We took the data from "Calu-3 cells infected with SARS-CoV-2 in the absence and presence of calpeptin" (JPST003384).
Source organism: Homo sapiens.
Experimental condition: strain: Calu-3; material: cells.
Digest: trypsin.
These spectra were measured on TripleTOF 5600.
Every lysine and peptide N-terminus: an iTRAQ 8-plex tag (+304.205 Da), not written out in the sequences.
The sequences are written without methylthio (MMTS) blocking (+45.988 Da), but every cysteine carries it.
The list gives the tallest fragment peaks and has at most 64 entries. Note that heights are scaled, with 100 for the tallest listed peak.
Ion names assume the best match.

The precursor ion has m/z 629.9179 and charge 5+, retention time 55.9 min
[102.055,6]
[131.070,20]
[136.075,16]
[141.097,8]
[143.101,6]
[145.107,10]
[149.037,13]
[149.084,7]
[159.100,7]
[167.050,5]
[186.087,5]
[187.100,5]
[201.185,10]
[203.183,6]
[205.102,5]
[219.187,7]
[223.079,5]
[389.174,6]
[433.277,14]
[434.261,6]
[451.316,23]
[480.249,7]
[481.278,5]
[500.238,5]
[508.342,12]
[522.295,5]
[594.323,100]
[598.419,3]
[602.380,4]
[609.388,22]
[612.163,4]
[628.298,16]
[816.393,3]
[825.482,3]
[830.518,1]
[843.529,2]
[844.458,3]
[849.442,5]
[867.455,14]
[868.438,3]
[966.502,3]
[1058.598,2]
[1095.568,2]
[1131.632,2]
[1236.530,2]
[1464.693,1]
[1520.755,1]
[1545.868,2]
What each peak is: 451.32 is y1, 508.34 is y2, 609.39 is y3, 433.28 is b1, 867.46 is b5, 966.50 is b6, 825.48 is y5-H2O, 849.44 is b5-H2O, 136.08 is Y immonium
Peptide call: QAFTDVATGSLGQGLGAACGM(+15.99)AYTGK, probability 0.60; else another sequence or form, probability 0.40
Neutral mass: 3144.553 Da